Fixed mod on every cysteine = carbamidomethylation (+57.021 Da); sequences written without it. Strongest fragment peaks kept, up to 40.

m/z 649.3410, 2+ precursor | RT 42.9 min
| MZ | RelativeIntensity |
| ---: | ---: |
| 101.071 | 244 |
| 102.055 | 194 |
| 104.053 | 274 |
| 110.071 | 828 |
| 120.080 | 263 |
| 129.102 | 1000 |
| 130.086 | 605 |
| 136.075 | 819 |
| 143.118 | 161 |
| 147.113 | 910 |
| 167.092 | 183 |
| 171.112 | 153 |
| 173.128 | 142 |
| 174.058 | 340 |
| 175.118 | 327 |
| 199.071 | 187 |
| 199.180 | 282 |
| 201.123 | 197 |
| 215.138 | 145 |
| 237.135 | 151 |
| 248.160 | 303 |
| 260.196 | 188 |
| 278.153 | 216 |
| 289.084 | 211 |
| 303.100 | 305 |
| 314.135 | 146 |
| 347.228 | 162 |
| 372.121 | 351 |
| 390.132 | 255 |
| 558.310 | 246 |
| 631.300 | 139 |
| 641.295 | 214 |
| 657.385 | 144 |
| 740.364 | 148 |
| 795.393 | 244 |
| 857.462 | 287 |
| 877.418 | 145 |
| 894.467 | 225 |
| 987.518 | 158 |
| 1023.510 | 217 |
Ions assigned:
- y(1), 147.11
- y(2), 278.15
- y(5), 641.30
- y(6), 740.36
- y(7), 877.42
- b(5), 558.31
- b(6), 657.39
- b(8), 857.46
- y(1)-H2O, 129.10
- y(1)-NH3, 130.09
- a(2), 199.18
- int. LG-CO, 143.12
- int. LG, 171.11
- int. HV, 237.14
- E immonium, 102.06
- M immonium, 104.05
- H immonium, 110.07
- Y immonium, 136.08
Ranked matches:
- ILGHHVAEYMK (0.98)
Chemical formula: C59H92N16O15S; Calculated mass: 1296.6649 Da; Error: +2.0 ppm; Intensity explained: 58%; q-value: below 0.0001; Protein: Large ribosomal subunit protein uL18 (A0A5K4FC15); Species: Schistosoma mansoni

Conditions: The sample comes from Schistosoma mansoni. Recorded for this sample: material: male head; time: adult, 45 days after mouse infection; sex: male. Cleavage enzyme: trypsin.